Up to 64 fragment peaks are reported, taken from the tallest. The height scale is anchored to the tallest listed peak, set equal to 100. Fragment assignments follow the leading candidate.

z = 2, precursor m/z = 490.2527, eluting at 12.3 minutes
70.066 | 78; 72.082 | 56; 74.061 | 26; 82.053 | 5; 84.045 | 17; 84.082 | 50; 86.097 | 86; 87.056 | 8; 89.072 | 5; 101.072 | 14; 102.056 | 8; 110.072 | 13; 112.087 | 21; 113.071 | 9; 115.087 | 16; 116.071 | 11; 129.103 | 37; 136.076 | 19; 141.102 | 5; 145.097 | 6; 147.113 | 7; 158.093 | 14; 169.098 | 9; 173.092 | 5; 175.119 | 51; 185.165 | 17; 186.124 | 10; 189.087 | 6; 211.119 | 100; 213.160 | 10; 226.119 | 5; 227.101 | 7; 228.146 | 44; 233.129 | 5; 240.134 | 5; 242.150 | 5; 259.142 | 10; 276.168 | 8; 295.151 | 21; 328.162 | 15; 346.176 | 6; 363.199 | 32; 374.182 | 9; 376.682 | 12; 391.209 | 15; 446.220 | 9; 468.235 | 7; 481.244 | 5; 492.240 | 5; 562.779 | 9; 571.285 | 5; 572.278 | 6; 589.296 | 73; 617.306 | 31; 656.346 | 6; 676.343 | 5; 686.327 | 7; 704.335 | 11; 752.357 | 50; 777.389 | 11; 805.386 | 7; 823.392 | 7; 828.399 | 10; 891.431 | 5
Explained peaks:
- 175.119: y(1)
- 276.168: y(2)
- 363.199: y(3)
- 492.240: y(4)
- 589.296: y(5)
- 295.151: y(5)(2+)
- 752.357: y(6)
- 376.682: y(6)(2+)
- 228.146: b(2)
- 391.209: b(3)
- 617.306: b(5)
- 704.335: b(6)
- 805.386: b(7)
- 158.093: y(1)-NH3
- 259.142: y(2)-NH3
- 346.176: y(3)-NH3
- 571.285: y(5)-H2O
- 891.431: y(7)-NH3
- 446.220: y(7)-NH3(2+)
- 211.119: b(2)-NH3
- 374.182: b(3)-NH3
- 686.327: b(6)-H2O
- 676.343: a(6)
- 777.389: a(7)
- 481.244: precursor-H2O(2+)
- 189.087: internal ST
- 227.101: internal PE
- 70.066: Imm-P
- 74.061: Imm-T
- 84.045: Imm-E-H2O
- 102.056: Imm-E
- 112.087: Imm-R-NH3
- 136.076: Imm-Y
Best candidate: ARYPESTR
Match confidence: 99%
Modified residues: none; Elemental formula: C41H66N14O14; Share of listed intensity explained: 61%; Bond coverage: 6 of 7; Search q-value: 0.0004; Order not fixed by the main ion series: A1-R2

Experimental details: Enzyme: trypsin. Instrument: Q Exactive HF, HCD.